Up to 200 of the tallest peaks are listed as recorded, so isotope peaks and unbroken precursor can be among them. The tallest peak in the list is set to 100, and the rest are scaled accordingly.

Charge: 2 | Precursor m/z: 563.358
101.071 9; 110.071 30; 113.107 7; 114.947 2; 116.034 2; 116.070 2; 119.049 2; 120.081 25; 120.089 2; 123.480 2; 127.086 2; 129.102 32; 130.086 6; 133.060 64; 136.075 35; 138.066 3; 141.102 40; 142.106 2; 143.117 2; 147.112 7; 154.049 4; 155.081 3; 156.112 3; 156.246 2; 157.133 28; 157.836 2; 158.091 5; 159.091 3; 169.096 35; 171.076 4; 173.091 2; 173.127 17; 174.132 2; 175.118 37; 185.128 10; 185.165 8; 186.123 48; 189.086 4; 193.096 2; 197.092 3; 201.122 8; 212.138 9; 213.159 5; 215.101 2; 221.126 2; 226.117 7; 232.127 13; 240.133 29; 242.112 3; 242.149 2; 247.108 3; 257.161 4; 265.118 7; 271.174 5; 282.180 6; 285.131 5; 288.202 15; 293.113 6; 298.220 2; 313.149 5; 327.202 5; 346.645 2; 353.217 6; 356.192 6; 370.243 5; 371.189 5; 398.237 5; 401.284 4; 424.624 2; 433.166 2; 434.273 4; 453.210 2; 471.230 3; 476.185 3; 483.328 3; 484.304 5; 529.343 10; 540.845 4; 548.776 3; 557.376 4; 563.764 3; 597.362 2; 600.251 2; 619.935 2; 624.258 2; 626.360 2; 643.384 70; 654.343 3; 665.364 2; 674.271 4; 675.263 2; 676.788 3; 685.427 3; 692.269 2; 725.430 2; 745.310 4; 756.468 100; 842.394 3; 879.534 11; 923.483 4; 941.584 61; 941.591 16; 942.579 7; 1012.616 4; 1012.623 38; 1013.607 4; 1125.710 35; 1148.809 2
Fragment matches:
ion	m/z
y1 +R	175.12
y2 +L	288.20
y3 +I	401.28
y4 +Q	529.34
y5 +N	643.38
y6 +L	756.47
y7 +K(+57.02)	941.59
y8 +A	1012.62
b2 +LA	185.13
b3 +K(+57.02)	370.24
b4 +L	483.33
b5 +N	597.36
b6 +Q	725.43
y1-NH3	158.09
y2-NH3	271.17
y5-NH3	626.36
b3-NH3	353.22
a2	157.13
precursor	1125.71
LNQ internal	356.19
imm Q	101.07
Top hit: LAK(+57.02)LNQILR
Confidence: 0.85
Alternative assignments: LAK(+57.02)LNQLLR - 0.05
Molecular formula: C50H92N16O13 | Monoisotopic mass: 1124.7030 Da | Intensity explained: 37% | Measured neutral mass: 1124.701 Da

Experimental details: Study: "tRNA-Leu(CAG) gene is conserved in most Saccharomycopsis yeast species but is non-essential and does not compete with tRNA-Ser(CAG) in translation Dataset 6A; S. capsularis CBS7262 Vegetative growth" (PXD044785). This sample is of Saccharomycopsis capsularis origin. The sample: strain: CBS7262; material: cells; time: vegetative growth, 3 days; medium: YPD agar. The proteins had been digested by trypsin. Spectra from Q Exactive. These are deconvoluted peaks, so an ion of higher charge, the precursor included, can appear at its 1+ m/z.